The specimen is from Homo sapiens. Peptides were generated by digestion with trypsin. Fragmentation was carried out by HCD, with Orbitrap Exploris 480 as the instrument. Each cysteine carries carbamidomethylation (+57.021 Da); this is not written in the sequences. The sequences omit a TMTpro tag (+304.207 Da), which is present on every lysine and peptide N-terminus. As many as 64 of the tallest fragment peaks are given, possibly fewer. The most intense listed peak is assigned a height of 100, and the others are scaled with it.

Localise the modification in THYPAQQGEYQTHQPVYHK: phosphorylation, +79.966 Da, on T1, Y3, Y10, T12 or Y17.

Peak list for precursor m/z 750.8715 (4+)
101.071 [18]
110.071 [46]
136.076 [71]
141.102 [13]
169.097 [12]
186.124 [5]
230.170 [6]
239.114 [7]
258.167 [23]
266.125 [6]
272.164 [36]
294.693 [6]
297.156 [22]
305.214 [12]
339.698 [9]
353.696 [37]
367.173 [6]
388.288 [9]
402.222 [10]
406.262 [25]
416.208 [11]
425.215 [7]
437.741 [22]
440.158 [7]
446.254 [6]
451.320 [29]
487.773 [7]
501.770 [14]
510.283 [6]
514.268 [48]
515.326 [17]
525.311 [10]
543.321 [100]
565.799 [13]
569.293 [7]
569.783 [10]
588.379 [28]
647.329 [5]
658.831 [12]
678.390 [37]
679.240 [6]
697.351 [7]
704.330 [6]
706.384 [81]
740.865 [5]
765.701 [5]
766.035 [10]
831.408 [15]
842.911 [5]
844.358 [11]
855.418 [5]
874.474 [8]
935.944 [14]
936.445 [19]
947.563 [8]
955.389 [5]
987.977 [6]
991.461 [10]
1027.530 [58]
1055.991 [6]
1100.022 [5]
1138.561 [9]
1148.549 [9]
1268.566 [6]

The modification sits at Y17, so the peptide is THYPAQQGEYQTHQPVY[+79.9663]HK. For y5²⁺ at 514.268, y3 at 831.408 and y5 at 1027.530, Y17 gives a match and placement on T12 gives none. y5²⁺ at 514.268, y3 at 831.408 and y5 at 1027.530 will fit Y17 but will not fit Y10. It is Y17, and not Y3, that fits y5²⁺ at 514.268, b3 at 706.384 and y5 at 1027.530.

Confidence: almost certain, 99%
Fragment assignments: {"101.07": "immonium Q", "110.07": "immonium H", "136.08": "immonium Y", "141.10": "internal PA-CO", "169.10": "internal PA", "239.11": "internal TH", "266.13": "internal HQ", "272.16": "b2²⁺", "294.69": "y2²⁺", "297.16": "internal PAQ", "305.21": "intact tag", "353.70": "b3²⁺", "367.17": "internal QTH", "402.22": "b4²⁺", "406.26": "b1", "416.21": "y3²⁺", "425.22": "internal PAQQ", "437.74": "b5²⁺", "440.16": "internal PVY[+79.9663]", "451.32": "y1", "501.77": "b6²⁺", "514.27": "y5²⁺", "515.33": "a2", "525.31": "b2-H2O", "543.32": "b2", "565.80": "b7²⁺", "569.78": "y6-NH3²⁺", "588.38": "y2", "658.83": "b9²⁺", "678.39": "a3", "697.35": "y8²⁺", "706.38": "b3", "765.70": "y16³⁺", "766.04": "y16³⁺ M+1", "831.41": "y3", "842.91": "y10²⁺", "874.47": "b5", "935.94": "y12²⁺", "936.45": "y12²⁺ M+1", "991.46": "y13-NH3²⁺", "1027.53": "y5", "1138.56": "y6-NH3"}